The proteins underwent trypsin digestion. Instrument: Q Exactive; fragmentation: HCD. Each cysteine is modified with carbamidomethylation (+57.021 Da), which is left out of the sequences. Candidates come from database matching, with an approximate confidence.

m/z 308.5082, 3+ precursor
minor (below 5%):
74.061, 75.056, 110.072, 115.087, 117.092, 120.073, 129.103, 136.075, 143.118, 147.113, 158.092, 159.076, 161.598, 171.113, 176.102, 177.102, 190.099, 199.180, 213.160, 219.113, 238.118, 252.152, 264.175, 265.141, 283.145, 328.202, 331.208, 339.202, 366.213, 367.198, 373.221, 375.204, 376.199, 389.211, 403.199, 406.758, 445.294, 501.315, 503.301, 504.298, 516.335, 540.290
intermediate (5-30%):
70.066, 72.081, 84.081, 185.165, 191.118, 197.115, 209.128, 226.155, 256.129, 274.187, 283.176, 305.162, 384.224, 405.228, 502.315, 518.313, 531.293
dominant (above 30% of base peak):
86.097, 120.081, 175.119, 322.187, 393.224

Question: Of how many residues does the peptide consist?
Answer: 8 amino acid residues.

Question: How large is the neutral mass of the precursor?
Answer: A neutral mass of 922.503 Da follows from (m/z − 1.00728) × 3.

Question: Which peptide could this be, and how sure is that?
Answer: {"KPTGFAFR": "99%"}

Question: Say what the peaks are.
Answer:
ion	m/z
immonium P	70.066
immonium T	74.061
immonium K-NH3	84.081
immonium F	120.081
y1-NH3	158.092
int. TG	159.076
y2^2	161.598
y1	175.119
int. FA-CO	191.118
y3^2	197.115
b2-NH3	209.128
int. FA	219.113
b2	226.155
int. PTG-H2O	238.118
int. PTG	256.129
y2-NH3	305.162
y2	322.187
b4-H2O	366.213
b4-NH3	367.198
b7^2	375.204
y3-NH3	376.199
b4	384.224
y3	393.224
int. PTGF	403.199
a5	503.301
b5	531.293
y4	540.290

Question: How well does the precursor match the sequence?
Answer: Theory gives m/z 308.5081; the error is then +0.3 ppm.